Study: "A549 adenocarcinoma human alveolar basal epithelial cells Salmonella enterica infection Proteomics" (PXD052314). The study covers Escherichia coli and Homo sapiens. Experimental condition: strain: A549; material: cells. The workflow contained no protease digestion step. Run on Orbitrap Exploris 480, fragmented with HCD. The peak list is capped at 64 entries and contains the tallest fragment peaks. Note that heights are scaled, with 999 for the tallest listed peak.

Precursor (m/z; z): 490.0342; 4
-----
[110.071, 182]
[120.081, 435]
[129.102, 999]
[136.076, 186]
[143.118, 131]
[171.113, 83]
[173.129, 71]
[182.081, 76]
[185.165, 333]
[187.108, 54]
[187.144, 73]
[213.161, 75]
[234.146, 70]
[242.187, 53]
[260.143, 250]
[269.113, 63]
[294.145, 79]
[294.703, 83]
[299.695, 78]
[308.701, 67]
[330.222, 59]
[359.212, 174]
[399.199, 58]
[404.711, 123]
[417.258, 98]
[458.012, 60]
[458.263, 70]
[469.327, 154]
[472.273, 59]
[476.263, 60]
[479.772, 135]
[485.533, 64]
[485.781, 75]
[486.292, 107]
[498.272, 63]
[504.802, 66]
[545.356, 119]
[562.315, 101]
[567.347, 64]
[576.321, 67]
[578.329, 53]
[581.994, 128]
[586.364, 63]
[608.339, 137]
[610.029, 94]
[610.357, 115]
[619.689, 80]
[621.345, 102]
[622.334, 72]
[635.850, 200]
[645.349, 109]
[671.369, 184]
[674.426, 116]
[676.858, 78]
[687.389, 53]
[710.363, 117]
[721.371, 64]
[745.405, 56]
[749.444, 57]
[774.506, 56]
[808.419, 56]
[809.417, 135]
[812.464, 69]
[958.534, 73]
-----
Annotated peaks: [(417.26, "y4"), (545.36, "y5"), (504.80, "y9^2"), (562.32, "y10^2"), (635.85, "y11^2"), (671.37, "y12^2"), (469.33, "b4"), (308.70, "b5^2"), (129.10, "y1-18"), (187.11, "y2-17"), (299.70, "b5-18^2"), (485.53, "parent-18^4"), (485.78, "parent-17^4"), (120.08, "immonium F"), (136.08, "immonium Y")]
Top candidate: RIAKFAFDYATKKGRGK
P(correct): 99%
Modifications: none | Theoretical neutral mass: 1956.1057 Da | Share of listed intensity explained: 38% | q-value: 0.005 | Order taken from the database: R1-K4, Y9-K12, G14-K17